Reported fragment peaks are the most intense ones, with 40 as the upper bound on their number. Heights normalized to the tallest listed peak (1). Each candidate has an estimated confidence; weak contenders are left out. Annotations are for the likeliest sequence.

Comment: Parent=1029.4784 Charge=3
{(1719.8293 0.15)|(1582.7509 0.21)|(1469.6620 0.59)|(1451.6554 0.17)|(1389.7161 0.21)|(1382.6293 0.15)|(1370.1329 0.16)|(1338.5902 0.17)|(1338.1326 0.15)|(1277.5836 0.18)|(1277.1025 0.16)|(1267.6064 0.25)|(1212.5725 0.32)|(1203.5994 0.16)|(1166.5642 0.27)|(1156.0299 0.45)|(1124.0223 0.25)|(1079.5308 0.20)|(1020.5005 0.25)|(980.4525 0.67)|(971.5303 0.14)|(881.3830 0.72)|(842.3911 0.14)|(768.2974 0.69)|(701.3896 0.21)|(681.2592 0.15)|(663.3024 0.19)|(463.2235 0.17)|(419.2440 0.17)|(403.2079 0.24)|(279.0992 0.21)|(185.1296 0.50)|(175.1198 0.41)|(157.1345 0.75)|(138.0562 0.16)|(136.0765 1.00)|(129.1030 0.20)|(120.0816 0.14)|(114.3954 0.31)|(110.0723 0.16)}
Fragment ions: 175.1198 (y1), 403.2079 (y3), 681.2592 (y5), 768.2974 (y6), 881.3830 (y7), 980.4525 (y8), 1079.5308 (y9), 1166.5642 (y10), 1267.6064 (y11), 1382.6293 (y12), 1469.6620 (y13), 1582.7509 (y14), 1719.8293 (y15), 1156.0299 (y20^2), 1212.5725 (y21^2), 1277.1025 (y22^2), 1370.1329 (y24^2), 1451.6554 (y25^2), 185.1296 (b2), 463.2235 (b4), 663.3024 (b6), 1203.5994 (b22^2), 1124.0223 (y20-CH4SO^2), 1338.1326 (y24-CH4SO^2), 157.1345 (a2), 279.0992 (internal YD), 110.0723 (immonium H), 136.0765 (immonium Y)
Peptide: ALYDAELSQM(ox)QTHISDTSVVLSM(diox)DNNR
Chance of being right: 80%
Next best: ALYDAELSQMQTH(ox)ISDTSVVLSM(diox)DNNR (5%)
The doubt is over which residue is modified.
Neutral mass: 3085.413 Da

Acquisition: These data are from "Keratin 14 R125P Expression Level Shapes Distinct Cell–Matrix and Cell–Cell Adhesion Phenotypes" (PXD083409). Taxonomy: Homo sapiens. Cells grown 72 h, crosslinked with DTBP, lysed in RIPA, cell bodies washed off, adhesion complexes scraped, acetone-precipitated, in-gel trypsin digested; nanoLC-MS/MS (UltiMate 3000, Q Exactive HF, 60 min gradient), Mascot/Scaffold spectral counting. The protease used was trypsin. Spectra from Q Exactive HF.